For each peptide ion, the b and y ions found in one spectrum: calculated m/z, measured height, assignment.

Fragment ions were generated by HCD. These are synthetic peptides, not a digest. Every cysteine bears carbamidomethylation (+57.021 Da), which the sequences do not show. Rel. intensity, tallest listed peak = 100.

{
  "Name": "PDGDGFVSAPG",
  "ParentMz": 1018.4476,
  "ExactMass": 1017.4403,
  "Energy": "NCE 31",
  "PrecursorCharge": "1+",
  "msms": [[173.092,23,"y2"],[213.087,11,"b2"],[270.108,24,"b3"],[385.135,100,"b4"],[442.157,16,"b5"],[589.225,42,"b6"],[688.294,36,"b7"],[775.326,9,"b8"],[846.363,43,"b9"]]
}

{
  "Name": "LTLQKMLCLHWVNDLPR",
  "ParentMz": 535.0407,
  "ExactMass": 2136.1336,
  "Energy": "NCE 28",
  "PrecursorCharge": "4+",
  "msms": [[175.119,5,"y1"],[215.139,30,"b2"],[272.172,24,"y2"],[385.256,17,"y3"],[414.754,1,"b7 2+"],[500.283,5,"y4"],[518.770,7,"y8 2+"],[561.294,14,"y13 3+"],[603.980,10,"y14 3+"],[614.326,28,"y5"],[619.841,4,"b10 2+"],[641.675,90,"y15 3+"],[655.327,18,"y10 2+"],[675.357,100,"y16 3+"],[711.869,17,"y11 2+"],[712.881,8,"b11 2+"],[713.394,22,"y6"],[715.417,2,"b6"],[777.389,27,"y12 2+"],[819.436,2,"b13 2+"],[841.437,44,"y13 2+"],[876.950,7,"b14 2+"],[899.473,18,"y7"],[905.466,7,"y14 2+"],[1036.532,4,"y8"]]
}

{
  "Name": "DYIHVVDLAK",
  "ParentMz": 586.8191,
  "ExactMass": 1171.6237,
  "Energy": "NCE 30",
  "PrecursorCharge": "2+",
  "msms": [[147.113,33,"y1"],[218.150,18,"y2"],[279.098,54,"b2"],[331.234,32,"y3"],[364.192,2,"b6 2+"],[391.232,100,"y7 2+"],[392.182,5,"b3"],[421.706,2,"b7 2+"],[446.261,12,"y4"],[447.774,47,"y8 2+"],[478.248,1,"b8 2+"],[529.241,30,"b4"],[529.306,13,"y9 2+"],[545.329,33,"y5"],[628.309,26,"b5"],[644.398,53,"y6"],[727.377,11,"b6"],[781.457,82,"y7"],[842.404,32,"b7"],[894.541,17,"y8"],[955.488,15,"b8"],[1026.526,11,"b9"]]
}

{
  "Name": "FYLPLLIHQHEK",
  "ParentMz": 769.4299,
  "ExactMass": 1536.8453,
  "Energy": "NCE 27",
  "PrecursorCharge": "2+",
  "msms": [[147.113,2,"y1"],[276.155,4,"y2"],[311.139,75,"b2"],[413.214,5,"y3"],[424.223,10,"b3"],[452.754,3,"y7 2+"],[509.296,3,"y8 2+"],[521.276,3,"b4"],[541.273,5,"y4"],[557.822,100,"y9 2+"],[614.364,40,"y10 2+"],[634.360,4,"b5"],[678.332,20,"y5"],[695.896,3,"y11 2+"],[696.377,6,"b11 2+"],[747.444,5,"b6"],[791.416,15,"y6"],[860.528,2,"b7"],[904.500,12,"y7"],[997.587,2,"b8"],[1017.584,6,"y8"],[1114.637,84,"y9"],[1125.646,2,"b9"],[1227.721,8,"y10"],[1262.704,1,"b10"],[1391.747,1,"b11"]]
}

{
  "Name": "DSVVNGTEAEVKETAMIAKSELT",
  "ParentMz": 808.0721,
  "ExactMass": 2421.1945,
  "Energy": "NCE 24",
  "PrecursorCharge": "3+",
  "msms": [[120.066,14,"y1"],[203.066,10,"b2"],[233.150,5,"y2"],[302.135,38,"b3"],[401.203,21,"b4"],[515.246,5,"b5"],[577.319,9,"y5"],[648.356,16,"y6"],[661.355,9,"y12 2+"],[730.349,5,"b14 2+"],[761.440,10,"y7"],[775.411,5,"y14 2+"],[810.929,9,"y15 2+"],[875.451,10,"y16 2+"],[892.481,14,"y8"],[925.974,12,"y17 2+"],[954.485,40,"y18 2+"],[963.518,9,"y9"],[1011.507,100,"y19 2+"],[1061.041,72,"y20 2+"],[1095.533,7,"b21 2+"],[1110.575,9,"y21 2+"],[1152.075,9,"b22 2+"]]
}

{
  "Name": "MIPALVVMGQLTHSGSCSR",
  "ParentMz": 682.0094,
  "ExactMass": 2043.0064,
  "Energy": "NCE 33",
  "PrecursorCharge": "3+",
  "msms": [[175.119,24,"y1"],[245.132,20,"b2"],[262.151,2,"y2"],[395.667,10,"y7 2+"],[413.222,2,"b4"],[422.182,3,"y3"],[446.191,4,"y8 2+"],[502.733,4,"y9 2+"],[509.214,3,"y4"],[566.235,12,"y5"],[566.762,4,"y10 2+"],[595.273,39,"y11 2+"],[653.267,39,"y6"],[660.793,70,"y12 2+"],[710.327,100,"y13 2+"],[759.861,61,"y14 2+"],[790.326,33,"y7"],[816.403,47,"y15 2+"],[851.922,27,"y16 2+"],[891.374,36,"y8"],[891.939,4,"b17 2+"],[900.448,55,"y17 2+"],[1004.458,20,"y9"],[1132.516,7,"y10"],[1189.538,29,"y11"],[1320.578,27,"y12"],[1419.647,15,"y13"]]
}

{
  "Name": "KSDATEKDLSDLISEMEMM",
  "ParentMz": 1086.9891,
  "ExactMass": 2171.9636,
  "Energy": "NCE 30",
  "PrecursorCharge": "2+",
  "msms": [[150.058,11,"y1"],[216.134,4,"b2"],[281.099,30,"y2"],[331.161,8,"b3"],[402.198,7,"b4"],[410.141,7,"y3"],[503.246,5,"b5"],[541.182,8,"y4"],[595.780,4,"b11 2+"],[632.289,12,"b6"],[652.322,18,"b12 2+"],[708.864,25,"b13 2+"],[752.380,10,"b14 2+"],[757.257,6,"y6"],[760.384,22,"b7"],[816.902,47,"b15 2+"],[875.411,12,"b8"],[882.422,37,"b16 2+"],[946.943,100,"b17 2+"],[988.495,16,"b9"],[1012.464,30,"b18 2+"],[1075.527,8,"b10"],[1190.554,13,"b11"],[1303.638,14,"b12"],[1416.722,25,"b13"]]
}